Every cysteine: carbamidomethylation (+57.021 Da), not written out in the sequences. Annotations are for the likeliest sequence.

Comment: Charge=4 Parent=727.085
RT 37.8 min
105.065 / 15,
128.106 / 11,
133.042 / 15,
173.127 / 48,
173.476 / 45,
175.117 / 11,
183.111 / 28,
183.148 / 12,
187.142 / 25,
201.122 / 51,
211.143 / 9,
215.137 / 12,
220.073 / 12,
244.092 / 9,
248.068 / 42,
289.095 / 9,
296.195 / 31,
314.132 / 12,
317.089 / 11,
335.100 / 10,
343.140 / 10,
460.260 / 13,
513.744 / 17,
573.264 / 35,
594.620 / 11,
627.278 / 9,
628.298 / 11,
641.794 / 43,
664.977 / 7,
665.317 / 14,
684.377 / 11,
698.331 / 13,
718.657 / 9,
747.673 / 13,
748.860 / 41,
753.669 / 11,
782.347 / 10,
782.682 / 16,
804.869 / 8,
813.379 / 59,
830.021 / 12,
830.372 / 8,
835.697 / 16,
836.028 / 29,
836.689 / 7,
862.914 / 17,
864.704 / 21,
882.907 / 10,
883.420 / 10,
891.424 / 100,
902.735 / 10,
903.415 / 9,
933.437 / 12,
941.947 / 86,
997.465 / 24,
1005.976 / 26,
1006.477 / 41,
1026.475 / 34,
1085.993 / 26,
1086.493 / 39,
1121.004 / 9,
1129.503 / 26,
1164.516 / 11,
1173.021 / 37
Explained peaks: y1 = 175.117; y3 = 460.260; y9++ = 573.264; y10++ = 641.794; y11++ = 698.331; y12++ = 748.860; y13++ = 813.379; y14++ = 862.914; y15++ = 891.424; y15+++ = 594.620; y16++ = 941.947; y16+++ = 628.298; y17++ = 1005.976; y18++ = 1085.993; y19++ = 1129.503; y20++ = 1173.021; y20+++ = 782.347; y21+++ = 835.697; y22+++ = 864.704; b2 = 201.122; y13-NH3++ = 804.869; y15-NH3++ = 882.907; y16-NH3++ = 933.437; y17-NH3++ = 997.465; y20-NH3++ = 1164.516; b2-H2O = 183.111; b3-H2O = 296.195; a2 = 173.127; internal-TL-CO = 187.142; internal-TL = 215.137; internal-SC-CO = 220.073; internal-SC = 248.068; internal-CQ = 289.095; internal-SCS-H2O = 317.089; internal-SCS = 335.100; imm C(cam) = 133.042; y20+++ iso1 = 782.682; y21+++ iso1 = 836.028; y17++ iso1 = 1006.477; y18++ iso1 = 1086.493
Hits: {"VTLSCSSCQTGVETIHGQQQEDRER": "99%"}
Elemental formula: C114H189N39O46S2 | Intensity explained: 78% | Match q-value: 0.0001 | Neutral mass: 2904.311 Da | Order not fixed by the main ion series: V1-T2, G17-D22, R23-E24

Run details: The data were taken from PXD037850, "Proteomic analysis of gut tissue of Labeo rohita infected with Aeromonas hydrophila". The specimen is from Labeo rohita. Protease used: trypsin. Setup: Orbitrap Fusion, HCD.